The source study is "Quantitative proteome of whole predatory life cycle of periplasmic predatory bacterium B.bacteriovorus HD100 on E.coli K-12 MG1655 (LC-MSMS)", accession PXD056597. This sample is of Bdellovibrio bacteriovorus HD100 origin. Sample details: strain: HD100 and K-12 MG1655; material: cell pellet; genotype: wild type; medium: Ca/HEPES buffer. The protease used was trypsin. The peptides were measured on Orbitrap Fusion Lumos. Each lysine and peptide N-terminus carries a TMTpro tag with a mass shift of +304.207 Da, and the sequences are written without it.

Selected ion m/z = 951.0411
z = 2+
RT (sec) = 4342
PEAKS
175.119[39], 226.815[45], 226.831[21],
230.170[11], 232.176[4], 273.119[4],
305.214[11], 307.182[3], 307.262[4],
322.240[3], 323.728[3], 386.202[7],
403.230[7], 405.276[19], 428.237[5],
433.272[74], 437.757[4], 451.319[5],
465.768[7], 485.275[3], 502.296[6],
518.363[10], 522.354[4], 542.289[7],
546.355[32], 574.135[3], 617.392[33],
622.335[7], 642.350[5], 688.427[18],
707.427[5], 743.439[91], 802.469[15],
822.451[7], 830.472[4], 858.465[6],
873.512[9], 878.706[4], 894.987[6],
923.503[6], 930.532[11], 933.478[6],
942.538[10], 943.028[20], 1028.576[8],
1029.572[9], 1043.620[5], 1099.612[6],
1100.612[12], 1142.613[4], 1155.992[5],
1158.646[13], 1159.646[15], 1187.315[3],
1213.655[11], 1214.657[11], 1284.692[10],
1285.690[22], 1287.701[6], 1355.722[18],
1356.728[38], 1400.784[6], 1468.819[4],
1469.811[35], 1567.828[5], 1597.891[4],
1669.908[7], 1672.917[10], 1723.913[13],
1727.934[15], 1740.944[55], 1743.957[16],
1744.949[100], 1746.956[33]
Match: QIAANAGLDGAIVLDR (almost certain, 99%)
PTMs: only the fixed ones
Formula: C76[13C]7H142N22[15N]2O26
Precursor mass error: -1.4 ppm
Matched intensity: 47%
Bond coverage: 12 of 15
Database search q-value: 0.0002
Residues whose order the peaks leave open: G10-I12, L14-D15
Fragment assignments: 175.12 y1 | 273.12 y2-NH3 | 305.21 intact tag | 386.20 y3-NH3 | 403.23 y3 | 405.28 a1 | 433.27 b1 | 485.28 y4-NH3 | 502.30 y4 | 518.36 a2 | 546.36 b2 | 617.39 b3 | 688.43 b4 | 743.44 y7 | 802.47 b5 | 858.47 y8 | 873.51 b6 | 930.53 b7 | 942.54 prec-NH3²⁺ | 1028.58 y10 | 1029.57 y10 13C | 1043.62 b8 | 1099.61 y11 | 1158.65 b9 | 1159.65 b9 13C | 1213.66 y12 | 1214.66 y12 13C | 1284.69 y13 | 1355.72 y14 | 1468.82 y15